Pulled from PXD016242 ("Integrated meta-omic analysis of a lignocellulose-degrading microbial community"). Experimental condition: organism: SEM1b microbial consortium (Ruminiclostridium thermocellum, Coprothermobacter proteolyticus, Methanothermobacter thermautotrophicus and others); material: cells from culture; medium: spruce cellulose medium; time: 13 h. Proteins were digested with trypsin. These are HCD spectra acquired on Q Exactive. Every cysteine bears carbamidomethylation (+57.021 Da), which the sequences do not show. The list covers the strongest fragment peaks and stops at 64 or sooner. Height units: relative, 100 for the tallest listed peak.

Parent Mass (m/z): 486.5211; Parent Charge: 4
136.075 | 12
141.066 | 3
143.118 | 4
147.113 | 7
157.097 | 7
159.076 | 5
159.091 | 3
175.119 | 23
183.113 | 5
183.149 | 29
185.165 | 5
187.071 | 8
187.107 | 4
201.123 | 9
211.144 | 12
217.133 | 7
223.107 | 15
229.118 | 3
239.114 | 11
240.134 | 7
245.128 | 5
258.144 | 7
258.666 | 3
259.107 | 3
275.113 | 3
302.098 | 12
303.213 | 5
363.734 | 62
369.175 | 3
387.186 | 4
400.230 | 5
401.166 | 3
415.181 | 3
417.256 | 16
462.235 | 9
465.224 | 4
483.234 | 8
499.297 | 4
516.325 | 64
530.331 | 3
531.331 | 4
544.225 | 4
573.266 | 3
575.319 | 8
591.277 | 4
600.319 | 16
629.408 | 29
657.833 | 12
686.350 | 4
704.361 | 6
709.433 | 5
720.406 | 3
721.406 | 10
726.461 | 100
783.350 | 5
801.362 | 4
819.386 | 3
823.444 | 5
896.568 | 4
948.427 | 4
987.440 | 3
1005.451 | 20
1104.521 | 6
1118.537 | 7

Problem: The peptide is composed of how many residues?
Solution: Its length is 17 residues.

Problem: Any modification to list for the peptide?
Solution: None to report.

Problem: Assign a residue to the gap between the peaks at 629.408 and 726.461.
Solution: The two peaks differ by 97.053; this matches proline (P), residue mass 97.053.

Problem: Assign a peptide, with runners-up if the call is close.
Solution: VGEDIEKEFGIPIVNKR
Confidence: 99%

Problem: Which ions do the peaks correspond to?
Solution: 175.119 (y1), 303.213 (y2), 417.256 (y3), 516.325 (y4), 258.666 (y4++), 629.408 (y5), 726.461 (y6), 363.734 (y6++), 896.568 (y8), 157.097 (b2), 401.166 (b4), 1104.521 (b10), 657.833 (b12++), 400.230 (y3-NH3), 499.297 (y4-NH3), 709.433 (y6-NH3), 258.144 (a3), 159.076 (internal-GE-CO), 183.149 (internal-IP-CO), 187.071 (internal-GE), 201.123 (internal-DI-CO), 211.144 (internal-IP), 229.118 (internal-DI), 302.098 (internal-GED), 369.175 (internal-EKE-H2O), 387.186 (internal-EKE), 415.181 (internal-GEDI), 462.235 (internal-KEFG)